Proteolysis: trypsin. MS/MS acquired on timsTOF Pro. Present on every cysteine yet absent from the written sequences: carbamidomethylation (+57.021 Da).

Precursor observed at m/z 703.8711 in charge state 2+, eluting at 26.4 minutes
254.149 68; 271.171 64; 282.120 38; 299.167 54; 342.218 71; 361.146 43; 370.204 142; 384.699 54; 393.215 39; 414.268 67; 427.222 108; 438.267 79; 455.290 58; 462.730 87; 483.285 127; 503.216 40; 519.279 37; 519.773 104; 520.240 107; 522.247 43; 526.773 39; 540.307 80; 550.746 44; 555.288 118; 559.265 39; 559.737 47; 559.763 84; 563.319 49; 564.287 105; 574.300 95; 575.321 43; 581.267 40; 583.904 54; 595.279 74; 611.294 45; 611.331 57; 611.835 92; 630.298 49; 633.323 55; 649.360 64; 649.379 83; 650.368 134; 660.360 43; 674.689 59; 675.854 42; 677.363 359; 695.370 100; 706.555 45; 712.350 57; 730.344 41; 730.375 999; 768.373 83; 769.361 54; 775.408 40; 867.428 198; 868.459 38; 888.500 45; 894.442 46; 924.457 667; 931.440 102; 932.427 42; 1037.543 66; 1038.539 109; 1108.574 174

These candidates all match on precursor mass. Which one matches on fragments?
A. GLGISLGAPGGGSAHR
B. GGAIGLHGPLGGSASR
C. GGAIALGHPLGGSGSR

Candidate C, GGAIALGHPLGGSGSR. The b and y ion matches total 0 for A, 3 for B and 14 for C.

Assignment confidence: confident
Identified fragments:
271.171,a4
299.167,b4
370.204,b5
455.290,a6
462.730,y10(2+)
483.285,b6
503.216,y6-17
520.240,y6
540.307,b7
611.331,y13(2+)
633.323,y7
677.363,b8
730.375,y8
867.428,y9
924.457,y10
1037.543,y11
1108.574,y12